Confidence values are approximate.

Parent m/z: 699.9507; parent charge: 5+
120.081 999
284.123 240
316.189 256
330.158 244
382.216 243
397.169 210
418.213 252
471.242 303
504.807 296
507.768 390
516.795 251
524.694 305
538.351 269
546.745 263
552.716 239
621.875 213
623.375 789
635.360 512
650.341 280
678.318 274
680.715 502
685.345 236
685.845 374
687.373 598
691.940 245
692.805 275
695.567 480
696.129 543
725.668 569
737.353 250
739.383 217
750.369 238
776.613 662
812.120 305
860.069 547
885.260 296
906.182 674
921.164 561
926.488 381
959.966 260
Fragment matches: 538.351 = y2 +SK[TMTpro], 507.768 = b6++, 678.318 = b9-NH3++, 120.081 = Imm-F
Peptide: [TMTpro]-HC[Carbamidomethyl]IAEVENDEMPADLPSLAADFVESK[TMTpro] 0.45
Precursor neutral mass: 3494.717 Da

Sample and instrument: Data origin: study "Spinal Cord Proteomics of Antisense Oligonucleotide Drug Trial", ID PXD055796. The biological material was derived from Homo sapiens. Digested with trypsin. Spectra were recorded on Orbitrap Astral using HCD fragmentation.